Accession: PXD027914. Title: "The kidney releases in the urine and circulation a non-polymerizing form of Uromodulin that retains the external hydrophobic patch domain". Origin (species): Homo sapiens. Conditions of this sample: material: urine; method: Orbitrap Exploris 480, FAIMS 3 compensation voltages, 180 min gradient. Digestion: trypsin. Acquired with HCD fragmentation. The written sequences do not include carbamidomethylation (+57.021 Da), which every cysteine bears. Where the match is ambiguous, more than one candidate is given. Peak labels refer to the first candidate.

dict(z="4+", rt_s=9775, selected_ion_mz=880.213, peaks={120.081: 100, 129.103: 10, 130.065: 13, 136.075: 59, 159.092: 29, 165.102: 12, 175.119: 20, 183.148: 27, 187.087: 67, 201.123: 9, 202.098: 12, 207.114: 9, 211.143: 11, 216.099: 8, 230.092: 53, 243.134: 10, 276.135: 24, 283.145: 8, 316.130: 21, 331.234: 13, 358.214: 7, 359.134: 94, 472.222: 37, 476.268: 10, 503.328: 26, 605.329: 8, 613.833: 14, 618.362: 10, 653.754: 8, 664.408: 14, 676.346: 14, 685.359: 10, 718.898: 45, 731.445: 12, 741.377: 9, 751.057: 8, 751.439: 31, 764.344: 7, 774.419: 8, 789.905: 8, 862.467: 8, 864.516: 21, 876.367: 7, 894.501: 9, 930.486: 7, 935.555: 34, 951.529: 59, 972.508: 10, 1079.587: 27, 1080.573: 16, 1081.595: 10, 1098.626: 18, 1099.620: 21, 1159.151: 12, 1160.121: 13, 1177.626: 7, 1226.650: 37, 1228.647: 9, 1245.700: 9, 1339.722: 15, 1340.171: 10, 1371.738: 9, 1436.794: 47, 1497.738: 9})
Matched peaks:
ion	m/z
y1 +R	175.119
y4 +SLK	503.328
y5 +D	618.362
y6 +I	731.445
y7 +Y	894.501
y8 +G	951.529
y8++	476.268
y9 +Q	1079.587
y10 +F	1226.650
y10++	613.833
y11 +I	1339.722
y12 +P	1436.794
y12++	718.898
y20++	1159.151
b1 +[Carbamyl]-W	230.092
b2 +E	359.134
b3 +L	472.222
y10-NH3++	605.329
y13-H2O++	774.419
b12-H2O	1497.738
a1	202.098
internal PI-CO	183.148
internal SL	201.123
internal PI	211.143
internal EL	243.134
internal FQ	276.135
internal PIF	358.214
imm(F)	120.081
imm(Y)	136.075
imm(W)	159.092
Leading candidate: [Carbamyl]-WELLQQM[Oxidation]NVGTRPINLEPIFQGYIDSLKR (85%)
Modifications: carbamylation on the N-terminus and oxidation on M7
Calculated mass: 3516.8188 Da
Explained intensity: 64%
Cleavages seen: 14 of 28
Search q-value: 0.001
Protein: Keratin, type II cytoskeletal 2 epidermal (KRT2, P35908)
Protein positions: 210-238
Taxon: Homo sapiens
Measured neutral mass: 3516.823 Da